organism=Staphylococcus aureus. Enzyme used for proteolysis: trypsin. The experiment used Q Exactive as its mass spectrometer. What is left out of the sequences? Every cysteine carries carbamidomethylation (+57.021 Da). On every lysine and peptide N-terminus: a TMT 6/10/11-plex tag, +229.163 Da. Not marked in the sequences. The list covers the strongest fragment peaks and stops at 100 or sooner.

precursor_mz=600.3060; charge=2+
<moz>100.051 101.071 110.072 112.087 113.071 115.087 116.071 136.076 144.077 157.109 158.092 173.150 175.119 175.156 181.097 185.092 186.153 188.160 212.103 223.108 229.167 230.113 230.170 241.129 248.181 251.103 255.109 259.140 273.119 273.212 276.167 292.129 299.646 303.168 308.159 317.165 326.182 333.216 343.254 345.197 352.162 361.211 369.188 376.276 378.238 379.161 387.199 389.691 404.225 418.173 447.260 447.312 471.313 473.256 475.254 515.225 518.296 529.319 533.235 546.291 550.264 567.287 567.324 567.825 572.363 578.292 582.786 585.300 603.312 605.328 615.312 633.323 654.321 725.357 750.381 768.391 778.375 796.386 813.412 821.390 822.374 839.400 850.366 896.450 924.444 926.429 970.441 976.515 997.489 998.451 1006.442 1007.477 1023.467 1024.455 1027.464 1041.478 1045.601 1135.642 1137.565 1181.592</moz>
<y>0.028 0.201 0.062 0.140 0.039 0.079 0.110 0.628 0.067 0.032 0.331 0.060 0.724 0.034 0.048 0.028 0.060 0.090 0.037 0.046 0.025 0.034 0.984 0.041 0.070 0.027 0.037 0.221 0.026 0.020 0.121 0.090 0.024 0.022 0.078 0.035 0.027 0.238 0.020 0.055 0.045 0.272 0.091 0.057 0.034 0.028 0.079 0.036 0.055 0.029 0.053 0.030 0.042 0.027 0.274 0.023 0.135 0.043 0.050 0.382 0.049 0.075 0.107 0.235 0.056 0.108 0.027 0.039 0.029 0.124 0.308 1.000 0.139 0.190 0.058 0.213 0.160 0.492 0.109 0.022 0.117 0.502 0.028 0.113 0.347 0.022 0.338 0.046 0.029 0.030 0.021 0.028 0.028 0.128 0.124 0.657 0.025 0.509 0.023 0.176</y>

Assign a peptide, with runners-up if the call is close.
{"MNASYQTR": 0.99}

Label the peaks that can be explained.
101.071 = imm(Q); 112.087 = imm(R-NH3); 136.076 = imm(Y); 157.109 = y1-H2O; 158.092 = y1-NH3; 175.119 = y1; 212.103 = internal QT-H2O; 223.108 = internal SY-CO; 230.113 = internal QT; 230.170 = cleaved tag; 251.103 = internal SY; 255.109 = internal NAS-H2O; 259.140 = y2-NH3; 273.119 = internal NAS; 276.167 = y2; 292.129 = internal YQ; 333.216 = a1; 361.211 = b1; 379.161 = internal SYQ; 387.199 = y3-NH3; 404.225 = y3; 447.260 = a2; 475.254 = b2; 518.296 = a3; 546.291 = b3; 550.264 = y4-NH3; 567.287 = y4; 605.328 = a4; 615.312 = b4-H2O; 633.323 = b4; 654.321 = y5; 725.357 = y6; 768.391 = a5; 778.375 = b5-H2O; 796.386 = b5; 821.390 = y7-H2O; 822.374 = y7-NH3; 839.400 = y7; 896.450 = a6; 924.444 = b6; 1007.477 = b7-H2O

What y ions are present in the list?
y1, y2, y3, y4, y5, y6 and y7.